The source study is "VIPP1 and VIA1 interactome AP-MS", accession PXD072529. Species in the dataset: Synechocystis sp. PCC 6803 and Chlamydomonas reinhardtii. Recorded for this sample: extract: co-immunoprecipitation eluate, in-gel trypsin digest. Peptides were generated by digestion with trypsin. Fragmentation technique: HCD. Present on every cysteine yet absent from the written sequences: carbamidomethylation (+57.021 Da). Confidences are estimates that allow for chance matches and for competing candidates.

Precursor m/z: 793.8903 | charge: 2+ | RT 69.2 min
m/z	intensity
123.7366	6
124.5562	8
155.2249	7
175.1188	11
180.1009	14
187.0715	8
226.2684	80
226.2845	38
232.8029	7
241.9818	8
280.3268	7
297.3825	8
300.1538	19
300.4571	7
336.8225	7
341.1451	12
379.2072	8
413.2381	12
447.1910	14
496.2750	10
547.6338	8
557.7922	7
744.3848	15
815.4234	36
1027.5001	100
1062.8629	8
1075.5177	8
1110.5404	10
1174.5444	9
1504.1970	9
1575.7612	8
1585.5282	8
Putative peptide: GELLM[Oxidation]PDAPETIER - high
Modified residues: oxidation on M5; Mass error: +0.2 ppm; Bond coverage: 7 of 13; Protein: Coatomer subunit beta (CHLRE_04g217921v5, A0A2K3DTG4); Protein positions: 166-179
Interpreted peaks: 1027.50 is y9, 815.42 is y7, 300.15 is b3, 744.38 is y6, 413.24 is b4, 175.12 is y1, 496.28 is b5-CH4SO, 1110.54 is y10-CH4SO, 1174.54 is y10, 187.07 is b2